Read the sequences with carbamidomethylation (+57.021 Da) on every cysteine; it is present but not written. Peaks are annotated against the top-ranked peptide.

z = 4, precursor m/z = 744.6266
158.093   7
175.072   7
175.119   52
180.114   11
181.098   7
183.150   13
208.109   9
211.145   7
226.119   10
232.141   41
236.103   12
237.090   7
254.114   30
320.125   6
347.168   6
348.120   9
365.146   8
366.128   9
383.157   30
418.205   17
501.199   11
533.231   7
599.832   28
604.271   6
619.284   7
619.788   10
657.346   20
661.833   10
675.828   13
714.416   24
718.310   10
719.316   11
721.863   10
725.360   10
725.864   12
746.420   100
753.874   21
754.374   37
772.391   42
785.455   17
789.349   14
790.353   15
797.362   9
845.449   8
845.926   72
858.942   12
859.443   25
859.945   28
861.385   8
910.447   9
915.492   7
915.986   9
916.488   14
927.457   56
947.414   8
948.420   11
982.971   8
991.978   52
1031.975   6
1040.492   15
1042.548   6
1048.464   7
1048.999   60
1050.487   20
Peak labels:
175.119  y1
232.141  y2
347.168  y3
418.205  y4
533.231  y5
604.271  y6
718.310  y7
789.349  y8
947.414  y10
1048.464  y11
175.072  b2
158.093  y1-NH3
Top candidate: SSVDPQKHDNAGLVGPIIVTSAANADAN[Deamidated]GR (confidence 90%)
Monoisotopic mass: 2974.4744 Da
Share of listed intensity explained: 16%
Backbone bonds with an ion: 11 of 29
Protein's organism: Chlamydomonas reinhardtii
Stretches of unproven order: V3-V19, S21-A22

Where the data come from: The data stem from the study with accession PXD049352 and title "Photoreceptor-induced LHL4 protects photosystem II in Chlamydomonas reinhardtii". In terms of species, the sample is from Chlamydomonas reinhardtii. Protein cleavage by trypsin. Data were collected on Orbitrap Exploris 480.